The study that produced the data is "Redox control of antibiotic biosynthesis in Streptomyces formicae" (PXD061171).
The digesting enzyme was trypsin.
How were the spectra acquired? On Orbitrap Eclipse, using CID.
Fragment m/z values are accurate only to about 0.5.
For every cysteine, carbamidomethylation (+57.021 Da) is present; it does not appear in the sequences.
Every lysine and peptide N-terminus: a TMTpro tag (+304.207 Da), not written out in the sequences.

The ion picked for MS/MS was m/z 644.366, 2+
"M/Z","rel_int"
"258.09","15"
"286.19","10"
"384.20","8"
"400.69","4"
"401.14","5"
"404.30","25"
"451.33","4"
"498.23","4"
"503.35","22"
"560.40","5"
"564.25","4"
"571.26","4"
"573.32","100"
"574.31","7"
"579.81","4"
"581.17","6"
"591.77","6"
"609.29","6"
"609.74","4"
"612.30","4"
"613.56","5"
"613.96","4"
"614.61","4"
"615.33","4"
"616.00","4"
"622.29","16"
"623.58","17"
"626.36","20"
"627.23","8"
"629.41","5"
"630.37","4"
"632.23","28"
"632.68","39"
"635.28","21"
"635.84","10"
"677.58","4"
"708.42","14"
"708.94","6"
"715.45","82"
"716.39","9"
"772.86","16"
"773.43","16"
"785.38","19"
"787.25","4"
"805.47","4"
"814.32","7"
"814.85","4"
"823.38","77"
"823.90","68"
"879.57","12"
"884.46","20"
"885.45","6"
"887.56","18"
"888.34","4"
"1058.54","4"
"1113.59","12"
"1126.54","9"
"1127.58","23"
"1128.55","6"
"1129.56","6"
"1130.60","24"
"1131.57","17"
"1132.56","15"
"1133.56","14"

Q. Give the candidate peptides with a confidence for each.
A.
1. VVPDATPER: 0.98

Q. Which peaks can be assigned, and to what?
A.
m/z 401.14: y3 +PER
m/z 573.32: y5 +AT
m/z 785.38: y7 +PD
m/z 884.46: y8 +V
m/z 404.30: b1 +V
m/z 503.35: b2 +V
m/z 715.45: b4 +PD
m/z 887.56: b6 +AT
m/z 1113.59: b8 +PE
m/z 286.19: y2-18
m/z 384.20: y3-17 or y7-18^2
m/z 635.28: precursor-18^2
m/z 574.31: y5 M+1
m/z 716.39: b4 M+1
m/z 885.45: y8 M+1

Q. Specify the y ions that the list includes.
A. y3, y5, y7 and y8.

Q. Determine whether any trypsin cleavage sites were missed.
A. No.